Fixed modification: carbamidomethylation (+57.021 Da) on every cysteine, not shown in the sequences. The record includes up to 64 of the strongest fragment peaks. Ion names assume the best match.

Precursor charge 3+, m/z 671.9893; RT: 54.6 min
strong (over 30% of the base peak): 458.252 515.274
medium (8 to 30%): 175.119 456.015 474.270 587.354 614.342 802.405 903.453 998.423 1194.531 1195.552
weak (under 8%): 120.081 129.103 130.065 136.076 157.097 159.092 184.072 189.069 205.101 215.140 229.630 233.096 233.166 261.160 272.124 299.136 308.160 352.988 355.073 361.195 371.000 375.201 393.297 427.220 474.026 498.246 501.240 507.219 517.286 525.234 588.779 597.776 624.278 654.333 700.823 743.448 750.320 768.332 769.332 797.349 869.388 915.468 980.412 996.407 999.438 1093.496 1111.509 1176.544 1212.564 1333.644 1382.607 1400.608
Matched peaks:
175.119	y1
361.195	y2
458.252	y3
229.630	y3^2+
515.274	y4
614.342	y5
802.405	y7
903.453	y8
299.136	b4
525.234	b6
768.332	b8
869.388	b9
998.423	b10
1111.509	b11
1212.564	b12
1400.608	b14
498.246	y4-NH3
654.333	y6-NH3
184.072	b3-H2O
507.219	b6-H2O
750.320	b8-H2O
980.412	b10-H2O
1093.496	b11-H2O
1382.607	b14-H2O
129.103	int(GV-CO)
157.097	int(GV)
189.069	int(MG)
205.101	int(TM-CO)
215.140	int(LT)
233.096	int(TM)
159.092	imm. W
Likeliest peptide: GSGPPEGWTELTMGVGPWR
Assignment confidence: very strong
Runners-up: nothing close
Bond coverage: 12 of 18
Taxon: Homo sapiens
Observed mass: 2012.946 Da

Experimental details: The sample was prepared from Homo sapiens. Fragmented using HCD.